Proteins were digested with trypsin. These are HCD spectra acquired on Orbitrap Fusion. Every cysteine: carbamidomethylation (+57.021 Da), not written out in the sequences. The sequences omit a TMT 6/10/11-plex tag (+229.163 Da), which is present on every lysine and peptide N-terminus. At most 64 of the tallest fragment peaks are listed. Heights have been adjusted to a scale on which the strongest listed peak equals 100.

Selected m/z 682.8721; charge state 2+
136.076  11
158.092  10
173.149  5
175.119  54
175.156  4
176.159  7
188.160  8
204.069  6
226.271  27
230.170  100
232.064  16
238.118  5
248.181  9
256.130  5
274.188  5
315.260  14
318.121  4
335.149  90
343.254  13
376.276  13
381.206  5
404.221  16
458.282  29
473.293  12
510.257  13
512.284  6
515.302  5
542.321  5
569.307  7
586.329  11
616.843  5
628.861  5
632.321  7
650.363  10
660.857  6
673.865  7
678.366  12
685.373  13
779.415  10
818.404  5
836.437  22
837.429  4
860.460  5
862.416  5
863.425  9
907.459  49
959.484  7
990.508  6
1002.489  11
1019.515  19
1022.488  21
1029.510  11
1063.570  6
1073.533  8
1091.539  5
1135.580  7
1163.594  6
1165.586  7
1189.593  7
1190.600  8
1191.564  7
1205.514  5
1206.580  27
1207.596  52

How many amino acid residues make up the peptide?
Length: 11 residues.

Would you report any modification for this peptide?
Yes, the peptide bears deamidation on N2.

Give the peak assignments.
imm Y (136.076), y1-NH3 (158.092), y1 (175.119), tag ion (230.170), int TGP-H2O (238.118), int TGP (256.130), y2 (274.188), a1 (315.260), b1 (343.254), b2 (458.282), y5-NH3 (512.284), b3 (515.302), y6-NH3 (569.307), y6 (586.329), parent-H2O^2 (673.865), b4 (678.366), b5 (779.415), b6 (836.437), y9 (907.459), b8 (990.508), y10 (1022.488)

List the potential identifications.
IN[Deamidated]GYTGPGTVR (confident, 99%)

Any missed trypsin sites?
Count: 0.

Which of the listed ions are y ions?
y1, y2, y6, y9 and y10.

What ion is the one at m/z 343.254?
m/z 343.254, ion b1, the first residue (I), charge 1+.